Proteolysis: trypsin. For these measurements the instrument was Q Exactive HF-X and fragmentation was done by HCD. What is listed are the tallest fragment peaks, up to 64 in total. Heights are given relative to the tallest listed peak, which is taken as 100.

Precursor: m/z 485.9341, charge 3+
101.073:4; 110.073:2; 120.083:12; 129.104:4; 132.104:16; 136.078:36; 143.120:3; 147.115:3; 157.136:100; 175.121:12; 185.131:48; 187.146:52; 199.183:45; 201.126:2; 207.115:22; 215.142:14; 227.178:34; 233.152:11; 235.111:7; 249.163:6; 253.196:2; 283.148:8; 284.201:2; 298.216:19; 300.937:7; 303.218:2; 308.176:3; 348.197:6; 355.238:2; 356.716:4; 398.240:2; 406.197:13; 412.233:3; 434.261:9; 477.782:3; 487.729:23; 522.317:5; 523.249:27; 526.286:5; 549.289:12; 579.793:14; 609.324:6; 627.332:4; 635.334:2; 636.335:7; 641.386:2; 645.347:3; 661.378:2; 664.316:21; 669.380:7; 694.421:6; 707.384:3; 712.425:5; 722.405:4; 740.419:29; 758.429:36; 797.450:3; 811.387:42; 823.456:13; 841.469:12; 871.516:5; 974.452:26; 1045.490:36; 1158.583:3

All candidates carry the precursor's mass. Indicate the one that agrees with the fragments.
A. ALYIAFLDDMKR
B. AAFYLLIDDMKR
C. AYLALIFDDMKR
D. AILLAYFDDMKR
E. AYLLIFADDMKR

Answer: D

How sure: 0.99
Annotation: 175.121 [y1] | 303.218 [y2] | 434.261 [y3] | 549.289 [y4] | 664.316 [y5] | 811.387 [y6] | 406.197 [y6^2] | 974.452 [y7] | 487.729 [y7^2] | 1045.490 [y8] | 523.249 [y8^2] | 1158.583 [y9] | 579.793 [y9^2] | 636.335 [y10^2] | 185.131 [b2] | 298.216 [b3] | 627.332 [y10-H2O^2] | 157.136 [a2] | 199.183 [int. IL-CO] | 207.115 [int. AY-CO] | 227.178 [int. IL] | 235.111 [int. AY] | 348.197 [int. LAY] | 120.083 [imm(F)] | 136.078 [imm(Y)]